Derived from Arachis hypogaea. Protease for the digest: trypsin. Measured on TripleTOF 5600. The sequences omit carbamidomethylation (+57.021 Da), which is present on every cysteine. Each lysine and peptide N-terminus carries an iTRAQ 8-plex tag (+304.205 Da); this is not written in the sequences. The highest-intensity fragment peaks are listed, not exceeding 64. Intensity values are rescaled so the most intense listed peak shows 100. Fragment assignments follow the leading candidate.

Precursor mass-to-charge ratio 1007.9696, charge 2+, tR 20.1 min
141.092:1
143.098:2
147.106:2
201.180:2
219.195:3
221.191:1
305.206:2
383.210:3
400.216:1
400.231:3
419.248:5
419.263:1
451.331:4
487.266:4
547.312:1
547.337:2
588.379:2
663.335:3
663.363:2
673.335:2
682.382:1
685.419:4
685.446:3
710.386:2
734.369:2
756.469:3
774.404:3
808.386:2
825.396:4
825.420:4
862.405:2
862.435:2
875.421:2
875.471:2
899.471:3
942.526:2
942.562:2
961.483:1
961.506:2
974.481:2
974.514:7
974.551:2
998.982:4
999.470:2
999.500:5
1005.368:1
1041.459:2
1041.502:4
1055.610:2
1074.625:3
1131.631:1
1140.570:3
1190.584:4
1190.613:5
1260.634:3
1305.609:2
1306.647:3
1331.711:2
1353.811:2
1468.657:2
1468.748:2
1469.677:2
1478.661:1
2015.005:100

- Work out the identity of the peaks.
  y9 974.514 | b1 419.248 | y11 1190.584 | y5 487.266 | precursor-H2O++ 998.982 | b4 825.396 | y4 400.231 | b7 1140.570 | y7 774.404 | y4-NH3 383.210 | precursor-NH3++ 999.470 | y6 673.335 | y12 1305.609 | b6 1041.459 | b3 710.386 | y8 875.421 | y13 1468.657 | b4-NH3 808.386 | a3 682.382 | b2 547.312

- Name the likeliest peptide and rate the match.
  NQYDTDVTTWSPAGR
Estimated confidence: 99%
Probably co-isolated: GWDAQVLGEAPHK (2+), giving y2 588.379 | y4 756.469 | b5 862.435 | y6 942.526 | b6 961.506 | y7 1055.610